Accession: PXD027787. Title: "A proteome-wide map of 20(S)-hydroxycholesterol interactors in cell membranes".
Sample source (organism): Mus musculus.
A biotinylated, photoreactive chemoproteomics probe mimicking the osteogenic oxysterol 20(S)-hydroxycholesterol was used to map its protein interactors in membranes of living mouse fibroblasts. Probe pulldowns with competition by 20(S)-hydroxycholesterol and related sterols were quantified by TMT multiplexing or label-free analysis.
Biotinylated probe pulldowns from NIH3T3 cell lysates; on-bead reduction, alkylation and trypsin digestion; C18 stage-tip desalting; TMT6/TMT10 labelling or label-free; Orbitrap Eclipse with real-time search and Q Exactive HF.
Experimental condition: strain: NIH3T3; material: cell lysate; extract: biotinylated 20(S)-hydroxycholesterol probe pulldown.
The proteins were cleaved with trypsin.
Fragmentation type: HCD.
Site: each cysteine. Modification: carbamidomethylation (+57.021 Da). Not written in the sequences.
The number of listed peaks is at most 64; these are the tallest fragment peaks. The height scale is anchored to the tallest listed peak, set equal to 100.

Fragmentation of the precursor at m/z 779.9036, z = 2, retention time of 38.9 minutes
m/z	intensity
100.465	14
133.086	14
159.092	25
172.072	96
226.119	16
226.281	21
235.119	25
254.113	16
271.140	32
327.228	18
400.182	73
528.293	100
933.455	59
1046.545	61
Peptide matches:
#1 [Carbamyl]-QVEILNQYPHFK (prob. 0.90)
Mods: carbamylation on the N-terminus | Calculated monoisotopic mass: 1557.7940 Da | Error: -0.9 ppm | Taxon: Mus musculus | Measured neutral mass: 1557.793 Da | Residues the ladder does not order: N6-Y8, P9-K12
Marked peaks: {"528.293": "y4+", "933.455": "y7+", "1046.545": "y8+", "172.072": "b1+", "271.140": "b2+", "400.182": "b3+", "254.113": "b2-NH3+", "235.119": "internal PH"}